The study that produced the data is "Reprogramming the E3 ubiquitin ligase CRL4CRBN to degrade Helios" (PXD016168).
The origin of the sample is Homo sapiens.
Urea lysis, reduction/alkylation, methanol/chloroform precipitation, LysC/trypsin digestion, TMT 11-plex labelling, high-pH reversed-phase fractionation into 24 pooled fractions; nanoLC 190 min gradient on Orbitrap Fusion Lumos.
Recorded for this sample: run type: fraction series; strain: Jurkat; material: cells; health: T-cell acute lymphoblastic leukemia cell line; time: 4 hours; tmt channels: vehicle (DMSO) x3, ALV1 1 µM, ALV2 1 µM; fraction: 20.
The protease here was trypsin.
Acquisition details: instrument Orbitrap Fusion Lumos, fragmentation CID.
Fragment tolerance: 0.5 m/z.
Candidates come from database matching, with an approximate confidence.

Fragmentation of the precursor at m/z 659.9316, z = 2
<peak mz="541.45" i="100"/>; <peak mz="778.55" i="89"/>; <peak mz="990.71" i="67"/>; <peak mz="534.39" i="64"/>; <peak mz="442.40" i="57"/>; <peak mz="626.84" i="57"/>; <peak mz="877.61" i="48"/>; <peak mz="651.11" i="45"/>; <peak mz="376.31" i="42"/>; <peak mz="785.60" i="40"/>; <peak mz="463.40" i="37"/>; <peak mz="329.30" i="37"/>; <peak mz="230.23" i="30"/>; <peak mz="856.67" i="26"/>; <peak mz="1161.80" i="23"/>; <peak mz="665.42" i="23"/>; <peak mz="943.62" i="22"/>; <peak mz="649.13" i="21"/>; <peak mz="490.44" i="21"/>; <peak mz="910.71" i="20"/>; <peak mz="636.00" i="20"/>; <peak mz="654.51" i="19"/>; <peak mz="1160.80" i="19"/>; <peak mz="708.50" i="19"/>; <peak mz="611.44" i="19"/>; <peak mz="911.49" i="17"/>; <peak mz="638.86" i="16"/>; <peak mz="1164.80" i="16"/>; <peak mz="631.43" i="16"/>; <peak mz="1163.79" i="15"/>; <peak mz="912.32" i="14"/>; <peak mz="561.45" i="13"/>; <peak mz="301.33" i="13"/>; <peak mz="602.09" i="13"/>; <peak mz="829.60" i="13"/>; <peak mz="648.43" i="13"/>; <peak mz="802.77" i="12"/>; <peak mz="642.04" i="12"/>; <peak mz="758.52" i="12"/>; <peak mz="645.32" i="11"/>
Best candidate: [+229.1629]-VLVLMASK[+229.1629] - 99%
Modifications: a TMT 6/10/11-plex tag on the N-terminus and a TMT 6/10/11-plex tag on K8; Calculated monoisotopic mass: 1317.8460 Da; Error: +2.0 ppm; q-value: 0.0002; From protein: Serine/threonine-protein phosphatase 4 regulatory subunit 3A (PPP4R3A, Q6IN85); Measured neutral mass: 1317.849 Da; Stretches of unproven order: none
Assigned peaks:
301.33 a1+
329.30 b1+
376.31 y1+
442.40 b2+
463.40 y2+
534.39 y3+
541.45 b3+
648.43 y4-NH3+
651.11 parent-H2O++
654.51 b4+
665.42 y4+
778.55 y5+
785.60 b5+
856.67 b6+
877.61 y6+
943.62 b7+
990.71 y7+